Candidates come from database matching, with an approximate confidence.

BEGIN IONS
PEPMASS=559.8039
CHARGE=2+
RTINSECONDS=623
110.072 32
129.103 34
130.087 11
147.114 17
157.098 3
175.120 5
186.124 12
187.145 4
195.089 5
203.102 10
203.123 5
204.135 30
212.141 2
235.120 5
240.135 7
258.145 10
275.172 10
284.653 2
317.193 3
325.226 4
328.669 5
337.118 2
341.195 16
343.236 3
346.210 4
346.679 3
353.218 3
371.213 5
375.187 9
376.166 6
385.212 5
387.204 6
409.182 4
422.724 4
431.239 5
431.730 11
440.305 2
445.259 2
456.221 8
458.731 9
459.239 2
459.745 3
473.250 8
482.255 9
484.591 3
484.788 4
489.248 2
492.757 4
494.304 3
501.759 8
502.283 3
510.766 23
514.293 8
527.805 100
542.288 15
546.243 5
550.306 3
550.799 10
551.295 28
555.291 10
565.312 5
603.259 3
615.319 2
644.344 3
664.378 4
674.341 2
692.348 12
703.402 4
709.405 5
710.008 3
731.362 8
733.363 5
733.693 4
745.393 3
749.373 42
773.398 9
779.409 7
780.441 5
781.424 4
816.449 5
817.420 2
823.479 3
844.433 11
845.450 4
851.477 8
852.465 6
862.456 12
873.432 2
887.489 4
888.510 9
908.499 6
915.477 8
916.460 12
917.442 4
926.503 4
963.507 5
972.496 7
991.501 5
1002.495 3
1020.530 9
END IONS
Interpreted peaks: y1-H2O 129.103, y1-NH3 130.087, y1 147.114, y2-H2O 186.124, y2 204.135, y3-NH3 258.145, y3 275.172, y4 346.210, b7^2+ 387.204, b8^2+ 422.724, b4 440.305, precursor-CH4SO^2+ 527.805, precursor-H2O^2+ 550.799, precursor-NH3^2+ 551.295, b7-CH4SO 709.405, b7 773.398, b8-CH4SO 780.441, b8 844.433, b9-CH4SO 851.477, b10-CH4SO 908.499, b9 915.477, b10 972.496
Leading candidate: GRILGM(ox)EAAGK
Match probability: 99%
PTMs: oxidation on M6 | Molecular formula: C46H83N15O15S | Bonds covered: 5 of 10

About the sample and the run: Organism(s): Desulfofundulus sp. TPOSR. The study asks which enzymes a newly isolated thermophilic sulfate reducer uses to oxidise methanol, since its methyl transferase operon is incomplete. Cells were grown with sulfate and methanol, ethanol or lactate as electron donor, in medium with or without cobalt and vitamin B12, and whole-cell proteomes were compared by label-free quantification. Cell pellets sonicated in Tris-HCl, reduced (DTT), denatured (urea), alkylated (acrylamide), protein aggregation capture on magnetic beads, trypsin digestion, C8 cleanup; nanoLC C18 50 min gradient, Orbitrap Exploris 480 MS/MS, label-free quantification. The sample was digested using trypsin. Fragmentation by HCD; spectra measured on Orbitrap Exploris 480.